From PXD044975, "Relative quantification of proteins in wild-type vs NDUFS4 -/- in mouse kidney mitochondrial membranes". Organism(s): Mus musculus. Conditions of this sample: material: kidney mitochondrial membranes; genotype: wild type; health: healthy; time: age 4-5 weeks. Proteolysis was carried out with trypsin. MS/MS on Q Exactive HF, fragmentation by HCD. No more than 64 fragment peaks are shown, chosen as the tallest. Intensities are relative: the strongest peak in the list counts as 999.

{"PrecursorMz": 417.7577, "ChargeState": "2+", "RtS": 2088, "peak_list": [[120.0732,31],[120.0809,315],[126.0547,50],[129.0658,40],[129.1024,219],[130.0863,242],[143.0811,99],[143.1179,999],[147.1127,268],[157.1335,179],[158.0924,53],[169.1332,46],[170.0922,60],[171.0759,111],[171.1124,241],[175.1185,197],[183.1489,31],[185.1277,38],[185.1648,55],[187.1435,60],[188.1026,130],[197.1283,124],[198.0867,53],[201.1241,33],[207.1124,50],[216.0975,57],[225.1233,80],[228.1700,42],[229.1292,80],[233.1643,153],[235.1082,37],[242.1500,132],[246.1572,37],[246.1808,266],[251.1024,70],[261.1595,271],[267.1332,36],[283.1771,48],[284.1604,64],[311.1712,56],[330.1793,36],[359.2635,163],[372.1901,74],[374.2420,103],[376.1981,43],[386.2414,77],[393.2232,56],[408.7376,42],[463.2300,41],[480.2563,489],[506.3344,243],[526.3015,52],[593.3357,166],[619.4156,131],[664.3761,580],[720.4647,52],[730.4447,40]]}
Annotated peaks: 147.11 y1; 246.18 y2; 359.26 y3; 506.33 y4; 619.42 y5; 720.46 y6; 216.10 b2; 129.10 y1-H2O; 130.09 y1-NH3; 228.17 y2-H2O; 198.09 b2-H2O; 311.17 b3-H2O; 188.10 a2; 374.24 int LFL; 120.08 imm(F)
Suggested sequence: NTLFLVK
Estimated probability: 99%
Mods: none | Error: -0.3 ppm | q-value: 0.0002 | Organism: Mus musculus | Neutral mass: 833.501 Da | Peptide ends: one end was not made by the enzyme | Order not fixed by the main ion series: none